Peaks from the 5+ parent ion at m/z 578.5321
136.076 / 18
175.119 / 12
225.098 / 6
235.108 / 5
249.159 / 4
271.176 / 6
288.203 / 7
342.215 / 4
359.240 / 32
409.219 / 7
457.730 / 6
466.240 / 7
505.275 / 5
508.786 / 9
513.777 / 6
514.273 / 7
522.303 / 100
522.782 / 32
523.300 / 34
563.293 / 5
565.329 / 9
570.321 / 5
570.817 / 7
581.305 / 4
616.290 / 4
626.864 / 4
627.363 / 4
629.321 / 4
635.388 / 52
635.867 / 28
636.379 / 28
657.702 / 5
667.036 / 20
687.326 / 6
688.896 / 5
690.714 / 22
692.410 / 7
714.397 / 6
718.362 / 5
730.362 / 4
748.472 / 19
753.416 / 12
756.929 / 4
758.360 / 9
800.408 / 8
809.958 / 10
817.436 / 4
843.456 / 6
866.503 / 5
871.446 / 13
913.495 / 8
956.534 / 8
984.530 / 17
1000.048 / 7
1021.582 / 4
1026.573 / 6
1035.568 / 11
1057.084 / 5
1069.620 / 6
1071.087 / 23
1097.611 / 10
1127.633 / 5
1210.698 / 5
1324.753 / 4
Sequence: HSEKVHVNLLLLEARMQAALLYALR
Match probability: 99%
Precursor mass error: +0.8 ppm; Explained intensity: 72%; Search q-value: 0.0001; Protein match: Sestrin-2 (SESN2, P58004); Species: Homo sapiens; Measured neutral mass: 2887.624 Da; Residues the ladder does not order: H1-S2, E3-V5, A14-Q17
Peak annotations:
136.076 / 18 immonium Y
175.119 / 12 y1
225.098 / 6 b2
235.108 / 5 int(YA)
249.159 / 4 ?
271.176 / 6 y2-NH3
288.203 / 7 y2
342.215 / 4 y3-NH3
359.240 / 32 y3
409.219 / 7 b7²⁺
457.730 / 6 b8-NH3²⁺
466.240 / 7 b8²⁺
505.275 / 5 y4-NH3
508.786 / 9 ?
513.777 / 6 b9-H2O²⁺
514.273 / 7 b9-NH3²⁺
522.303 / 100 y4
522.782 / 32 b9²⁺
523.300 / 34 ?
563.293 / 5 b5-H2O
565.329 / 9 ?
570.321 / 5 b10-H2O²⁺
570.817 / 7 b10-NH3²⁺
581.305 / 4 b5
616.290 / 4 ?
626.864 / 4 b11-H2O²⁺
627.363 / 4 b11-H2O²⁺ iso1
629.321 / 4 ?
635.388 / 52 y5
635.867 / 28 b11²⁺
636.379 / 28 ?
657.702 / 5 ?
667.036 / 20 b17³⁺
687.326 / 6 ?
688.896 / 5 y12²⁺
690.714 / 22 b18³⁺
692.410 / 7 b12²⁺
714.397 / 6 b19³⁺
718.362 / 5 b6
730.362 / 4 ?
748.472 / 19 y6
753.416 / 12 y13²⁺
756.929 / 4 b13²⁺
758.360 / 9 ?
800.408 / 8 b7-NH3
809.958 / 10 y14²⁺
817.436 / 4 b7
843.456 / 6 ?
866.503 / 5 y15²⁺
871.446 / 13 ?
913.495 / 8 ?
956.534 / 8 ?
984.530 / 17 ?
1000.048 / 7 b17²⁺
1021.582 / 4 ?
1026.573 / 6 ?
1035.568 / 11 b18²⁺
1057.084 / 5 ?
1069.620 / 6 ?
1071.087 / 23 b19²⁺
1097.611 / 10 ?
1127.633 / 5 b20²⁺
1210.698 / 5 ?
1324.753 / 4 ?

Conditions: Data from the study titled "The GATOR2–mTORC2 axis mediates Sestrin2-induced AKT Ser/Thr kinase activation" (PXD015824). Material from Homo sapiens was analysed. Sample conditions: strain: HepG2; material: cell lysate; extract: anti-Flag pull-down; time: 24 h after adenovirus. The enzyme used for digestion was trypsin. Setup: Orbitrap Fusion, HCD.